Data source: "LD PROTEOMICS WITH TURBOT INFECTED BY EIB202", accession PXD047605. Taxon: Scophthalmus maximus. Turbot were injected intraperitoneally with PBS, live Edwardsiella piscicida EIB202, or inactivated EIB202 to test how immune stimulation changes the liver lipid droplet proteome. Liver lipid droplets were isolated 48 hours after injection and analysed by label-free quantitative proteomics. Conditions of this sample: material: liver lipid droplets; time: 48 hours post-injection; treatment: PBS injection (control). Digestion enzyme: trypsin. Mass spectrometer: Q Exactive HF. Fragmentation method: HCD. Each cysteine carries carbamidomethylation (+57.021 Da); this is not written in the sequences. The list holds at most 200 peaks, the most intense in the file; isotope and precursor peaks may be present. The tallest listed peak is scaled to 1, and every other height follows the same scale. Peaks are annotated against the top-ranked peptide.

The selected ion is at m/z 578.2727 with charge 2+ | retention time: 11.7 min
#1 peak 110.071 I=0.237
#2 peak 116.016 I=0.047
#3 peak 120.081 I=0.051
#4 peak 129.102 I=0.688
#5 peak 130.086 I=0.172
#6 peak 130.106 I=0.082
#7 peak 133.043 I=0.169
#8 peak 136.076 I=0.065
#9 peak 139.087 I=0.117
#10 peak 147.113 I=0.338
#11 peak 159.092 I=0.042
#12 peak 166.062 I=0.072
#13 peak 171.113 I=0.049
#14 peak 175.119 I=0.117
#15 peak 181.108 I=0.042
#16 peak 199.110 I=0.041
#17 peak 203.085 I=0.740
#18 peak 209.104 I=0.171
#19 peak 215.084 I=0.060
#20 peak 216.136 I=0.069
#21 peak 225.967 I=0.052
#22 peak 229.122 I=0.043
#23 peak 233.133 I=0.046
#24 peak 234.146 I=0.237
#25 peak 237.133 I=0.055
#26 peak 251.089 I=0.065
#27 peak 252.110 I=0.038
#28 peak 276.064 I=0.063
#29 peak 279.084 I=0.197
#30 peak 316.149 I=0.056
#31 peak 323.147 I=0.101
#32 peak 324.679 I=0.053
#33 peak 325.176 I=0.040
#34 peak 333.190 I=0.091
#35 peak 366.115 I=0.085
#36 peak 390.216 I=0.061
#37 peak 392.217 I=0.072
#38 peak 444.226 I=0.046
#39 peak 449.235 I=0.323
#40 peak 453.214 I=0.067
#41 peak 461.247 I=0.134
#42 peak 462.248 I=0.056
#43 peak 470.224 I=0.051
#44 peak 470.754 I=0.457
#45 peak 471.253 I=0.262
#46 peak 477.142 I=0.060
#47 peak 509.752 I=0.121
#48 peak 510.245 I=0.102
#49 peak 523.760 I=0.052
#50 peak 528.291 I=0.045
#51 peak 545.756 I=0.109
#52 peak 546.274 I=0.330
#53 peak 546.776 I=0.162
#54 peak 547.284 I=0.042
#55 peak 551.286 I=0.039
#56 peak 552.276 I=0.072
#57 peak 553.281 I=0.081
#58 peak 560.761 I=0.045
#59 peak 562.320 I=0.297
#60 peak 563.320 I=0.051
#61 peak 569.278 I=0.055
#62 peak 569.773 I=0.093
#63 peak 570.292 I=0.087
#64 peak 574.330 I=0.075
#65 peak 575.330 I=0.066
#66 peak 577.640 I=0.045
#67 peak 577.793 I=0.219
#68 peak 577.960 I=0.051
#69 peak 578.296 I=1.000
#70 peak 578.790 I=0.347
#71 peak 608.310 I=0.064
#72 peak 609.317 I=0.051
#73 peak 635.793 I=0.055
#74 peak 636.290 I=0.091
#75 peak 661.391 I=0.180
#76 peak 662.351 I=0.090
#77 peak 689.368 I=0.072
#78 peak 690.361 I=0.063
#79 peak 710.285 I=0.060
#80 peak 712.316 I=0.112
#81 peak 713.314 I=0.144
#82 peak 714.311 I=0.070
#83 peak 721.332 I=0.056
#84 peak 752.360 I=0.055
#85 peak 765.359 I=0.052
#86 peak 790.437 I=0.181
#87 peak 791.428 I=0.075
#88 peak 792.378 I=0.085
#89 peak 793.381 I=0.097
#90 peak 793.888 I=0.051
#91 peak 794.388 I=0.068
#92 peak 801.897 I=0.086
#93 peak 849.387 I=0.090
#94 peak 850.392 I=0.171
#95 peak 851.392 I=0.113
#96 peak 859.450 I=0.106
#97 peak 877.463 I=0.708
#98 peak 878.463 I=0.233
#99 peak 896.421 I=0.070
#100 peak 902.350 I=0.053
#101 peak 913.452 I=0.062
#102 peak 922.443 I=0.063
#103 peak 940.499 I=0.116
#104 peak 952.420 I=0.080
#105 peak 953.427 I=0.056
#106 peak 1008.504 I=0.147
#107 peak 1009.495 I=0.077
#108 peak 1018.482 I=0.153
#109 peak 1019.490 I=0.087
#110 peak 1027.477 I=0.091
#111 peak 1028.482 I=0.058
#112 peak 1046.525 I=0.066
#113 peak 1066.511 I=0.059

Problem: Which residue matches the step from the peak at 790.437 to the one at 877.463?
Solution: Measured gap 87.026 versus residue mass 87.032: a match to serine (S).

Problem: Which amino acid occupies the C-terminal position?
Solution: Lysine (K).

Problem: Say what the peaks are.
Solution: y1 +K at 147.113 | y2 +S at 234.146 | y4 +GT at 392.217 | y5 +G at 449.235 | y6 +I at 562.320 | y7 +V at 661.391 | y8 +E at 790.437 | y9 +S at 877.463 | y10 +M at 1008.504 | b2 +M(ox)M at 279.084 | b3 +S at 366.115 | y1-18 at 129.102 | y1-17 at 130.086 | y2-18 at 216.136 | y9-18 at 859.450 | b2-64 at 215.084 | b4-18 at 477.142 | a2 at 251.089 | prec-64^2 at 546.274 | SEV internal at 316.149 | y1-18 isotope at 130.106 | prec-64^2 isotope at 546.776 | y6 isotope at 563.320 | y9 isotope at 878.463

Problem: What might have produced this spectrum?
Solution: M(ox)MSEVIGGTSK (95%)
Likely also present: VHSEVCPACDIASQR, 3+, precursor 576.93. Ions: y1 at 175.119 | b2 at 237.133 | b4 at 453.214 | y4 at 461.247 | b5 at 552.276 | y5 at 574.330 | y7 at 849.387